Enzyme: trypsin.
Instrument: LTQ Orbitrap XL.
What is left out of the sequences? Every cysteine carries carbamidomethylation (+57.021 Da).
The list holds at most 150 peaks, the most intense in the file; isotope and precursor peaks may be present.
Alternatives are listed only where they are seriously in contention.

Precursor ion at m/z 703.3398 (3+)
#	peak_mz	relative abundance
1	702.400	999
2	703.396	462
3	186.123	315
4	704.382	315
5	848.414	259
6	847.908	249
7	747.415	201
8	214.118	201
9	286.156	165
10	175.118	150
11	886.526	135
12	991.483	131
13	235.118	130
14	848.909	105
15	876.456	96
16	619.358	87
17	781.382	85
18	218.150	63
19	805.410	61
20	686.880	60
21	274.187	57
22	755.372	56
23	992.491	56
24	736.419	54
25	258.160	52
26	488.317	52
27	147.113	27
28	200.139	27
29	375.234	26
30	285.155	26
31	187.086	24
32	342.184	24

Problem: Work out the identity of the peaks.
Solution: 175.118 y1; 274.187 y2; 375.234 y3; 488.317 y4; 619.358 y5; 747.415 y7; 876.456 y8; 991.483 y9; 847.908 y15^2; 214.118 b2; 285.155 b3; 755.372 b7; 186.123 a2; 848.414 y15^2+i; 848.909 y15^2+2i; 992.491 y9+i

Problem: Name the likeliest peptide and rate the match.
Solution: {"NVAEPPFFSQDEGAMLTVR": "very high"}